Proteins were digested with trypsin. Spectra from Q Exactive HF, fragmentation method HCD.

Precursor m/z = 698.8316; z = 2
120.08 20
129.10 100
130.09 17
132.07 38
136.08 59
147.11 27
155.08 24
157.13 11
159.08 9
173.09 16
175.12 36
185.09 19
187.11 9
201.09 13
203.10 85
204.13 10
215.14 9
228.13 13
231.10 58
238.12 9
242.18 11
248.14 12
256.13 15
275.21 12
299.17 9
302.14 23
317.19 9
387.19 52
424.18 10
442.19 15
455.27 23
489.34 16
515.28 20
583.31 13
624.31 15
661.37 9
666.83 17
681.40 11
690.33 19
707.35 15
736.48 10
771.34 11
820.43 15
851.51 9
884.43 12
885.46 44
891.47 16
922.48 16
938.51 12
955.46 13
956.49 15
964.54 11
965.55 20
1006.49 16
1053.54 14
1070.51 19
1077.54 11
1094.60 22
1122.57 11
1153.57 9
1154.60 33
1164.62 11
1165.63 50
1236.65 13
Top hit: PGTADAIM(+15.99)SFQSR
Reliability: 99%
Molecular formula: C58H93N17O21S
Monoisotopic mass: 1395.6453 Da
Precursor mass error: +2.4 ppm
Backbone bonds with an ion: 8 of 12
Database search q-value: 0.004
Neutral mass: 1395.649 Da
Stretches of unproven order: P1-G2, S9-S12
Peak identities:
y1: 175.12
b2: 155.08
imm F: 120.08
y9: 1070.51
precursor-CH4SO^2: 666.83
y9-CH4SO: 1006.49
y8-CH4SO: 891.47
y6-CH4SO: 707.35
b5: 442.19
y5: 624.31
b3: 256.13
y7-CH4SO: 820.43
y8: 955.46
a3: 228.13
y7: 884.43
y6: 771.34
b5-H2O: 424.18
b3-H2O: 238.12